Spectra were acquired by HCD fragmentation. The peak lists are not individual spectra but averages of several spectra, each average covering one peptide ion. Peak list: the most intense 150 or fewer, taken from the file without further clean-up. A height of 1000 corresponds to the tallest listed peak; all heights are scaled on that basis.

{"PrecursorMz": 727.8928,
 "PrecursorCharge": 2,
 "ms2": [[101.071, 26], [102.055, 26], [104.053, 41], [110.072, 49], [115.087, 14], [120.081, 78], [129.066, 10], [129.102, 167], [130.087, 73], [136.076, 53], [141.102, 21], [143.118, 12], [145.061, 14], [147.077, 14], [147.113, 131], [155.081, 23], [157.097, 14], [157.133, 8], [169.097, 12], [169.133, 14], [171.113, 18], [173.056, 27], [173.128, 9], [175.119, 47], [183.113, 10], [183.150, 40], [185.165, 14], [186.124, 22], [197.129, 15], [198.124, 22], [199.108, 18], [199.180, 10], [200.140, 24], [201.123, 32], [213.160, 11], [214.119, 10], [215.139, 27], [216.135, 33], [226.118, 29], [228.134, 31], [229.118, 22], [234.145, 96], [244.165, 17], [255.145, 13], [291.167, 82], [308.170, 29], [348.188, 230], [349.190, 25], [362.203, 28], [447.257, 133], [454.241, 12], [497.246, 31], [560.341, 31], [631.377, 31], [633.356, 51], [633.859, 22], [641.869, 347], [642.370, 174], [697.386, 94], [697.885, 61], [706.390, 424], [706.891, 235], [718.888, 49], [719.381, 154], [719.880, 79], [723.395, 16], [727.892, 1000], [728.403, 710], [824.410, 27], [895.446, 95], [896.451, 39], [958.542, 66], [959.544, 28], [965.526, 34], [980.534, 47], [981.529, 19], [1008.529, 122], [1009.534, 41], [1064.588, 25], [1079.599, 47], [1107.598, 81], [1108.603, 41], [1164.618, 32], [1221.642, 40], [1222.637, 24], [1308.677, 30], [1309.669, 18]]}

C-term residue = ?
Lysine (K)

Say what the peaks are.
102.055  a1
104.053  M immonium
129.102  y1-H2O
130.087  y1-NH3
141.102  int(PA-CO)
143.118  int(VA-CO)
145.061  int(GS)
147.113  y1
157.097  int(VG)
169.097  int(PA)
171.113  int(VA)
185.165  int(IV-CO)
199.108  a2
213.160  int(IV)
214.119  int(VGG)
216.135  y2-H2O
234.145  y2
291.167  y3
348.188  y4
349.190  y4 iso1
447.257  y5
497.246  b4
560.341  y6
631.377  y7
718.888  precursor-H2O++
719.381  precursor-NH3++
719.880  precursor-NH3++ iso1
727.892  precursor++
728.403  precursor++ iso1
824.410  b7
895.446  b8
896.451  b8 iso1
958.542  y10
959.544  y10 iso1
980.534  a9
981.529  a9 iso1
1008.529  b9
1009.534  b9 iso1
1079.599  a10
1107.598  b10
1108.603  b10 iso1
1164.618  b11
1221.642  b12
1222.637  b12 iso1
1308.677  b13
1309.669  b13 iso1

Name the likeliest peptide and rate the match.
EPAR[Carbamyl]PMVAIVGGSK - 99%

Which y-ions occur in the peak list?
y1, y2, y3, y4, y5, y6, y7 and y10.

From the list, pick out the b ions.
b4, b7, b8, b9, b10, b11, b12 and b13.

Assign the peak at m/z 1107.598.
m/z 1107.598 is b10: the first 10 residues (EPARPMVAIV), charge 1+.